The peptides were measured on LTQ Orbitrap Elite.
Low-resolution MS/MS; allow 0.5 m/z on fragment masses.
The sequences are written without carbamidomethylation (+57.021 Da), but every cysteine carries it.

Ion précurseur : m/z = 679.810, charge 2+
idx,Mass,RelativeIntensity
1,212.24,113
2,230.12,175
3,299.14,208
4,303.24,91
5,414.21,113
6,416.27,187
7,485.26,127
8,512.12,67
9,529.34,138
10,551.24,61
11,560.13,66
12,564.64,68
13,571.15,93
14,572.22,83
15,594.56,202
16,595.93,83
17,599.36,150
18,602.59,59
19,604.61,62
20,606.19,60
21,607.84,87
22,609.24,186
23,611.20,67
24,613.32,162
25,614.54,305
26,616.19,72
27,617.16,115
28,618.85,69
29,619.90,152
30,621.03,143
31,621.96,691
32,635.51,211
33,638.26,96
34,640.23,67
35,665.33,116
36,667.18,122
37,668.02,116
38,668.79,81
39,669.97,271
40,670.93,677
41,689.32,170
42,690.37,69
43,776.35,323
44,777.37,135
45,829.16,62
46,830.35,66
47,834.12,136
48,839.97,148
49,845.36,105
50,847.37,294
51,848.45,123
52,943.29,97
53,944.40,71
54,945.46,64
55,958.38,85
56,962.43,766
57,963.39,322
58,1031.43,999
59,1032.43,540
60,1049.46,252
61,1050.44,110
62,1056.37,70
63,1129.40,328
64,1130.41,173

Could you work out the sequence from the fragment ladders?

Precursor: m/z 679.810; charge: 2+; neutral mass: 1357.605 Da.

y ladder (C-terminus first), start = water + proton (19.018):
y2 303.24: +284.22 = perhaps F + H, or H + M(+15.99), or K/Q + R (order unknown)
y3 416.27: +113.03 = L/I
y4 529.34: +113.07 = L/I
y5 689.32: +159.98 = C(+57.02)
y6 776.35: +87.03 = S
y7 847.37: +71.02 = A
y8 962.43: +115.06 = D
y(n) 1129.40: +166.97 = a gap, left open
Going from the last y ion to the whole peptide (MH+): 229.21 = perhaps D + N, or K/Q + T (order unknown)

The b-ion series, read from the N-terminus, with a start of 1.007 (one proton):
b2 230.12: +229.11 = perhaps D + N, or K/Q + T (order unknown)
b(n) 512.12: +282.00 = a gap, left open
b(n) 943.29: +431.17 = a gap, left open
b(n) 1056.37: +113.08 = L/I
Mass difference, last b ion to MH+ minus H2O: 284.23 = perhaps F + H, or H + M(+15.99), or K/Q + R (order unknown)

Together the steps give [gap 229.11][gap 166.97]DASCLL[gap 284.22], with each open stretch written as its mass. I and L are not distinguished.

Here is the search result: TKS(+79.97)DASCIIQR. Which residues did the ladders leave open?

TK accounts for the 229.11 gap (calc. 229.143).
S(+79.97) accounts for the 166.97 gap (calc. 166.998).
QR accounts for the 284.22 gap (calc. 284.160).
The peptide's calculated mass is 1357.606 Da.

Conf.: 0.90
Next best: T(+79.97)KSDASCIIQR, probability 0.10
Fragment matches, taking the likeliest candidate:
230.12,b2
299.14,b3-H3PO4
303.24,y2
414.21,b4-H3PO4
416.27,y3
485.26,b5-H3PO4
512.12,b4
529.34,y4
670.93,p-H2O 2+
689.32,y5
690.37,y5 13C
776.35,y6
777.37,y6 13C
845.36,b8-H3PO4
847.37,y7
848.45,y7 13C
943.29,b8
958.38,b9-H3PO4
962.43,y8
963.39,y8 13C
1031.43,y9-H3PO4
1032.43,y9-H3PO4 13C
1056.37,b9
1129.40,y9
1130.41,y9 13C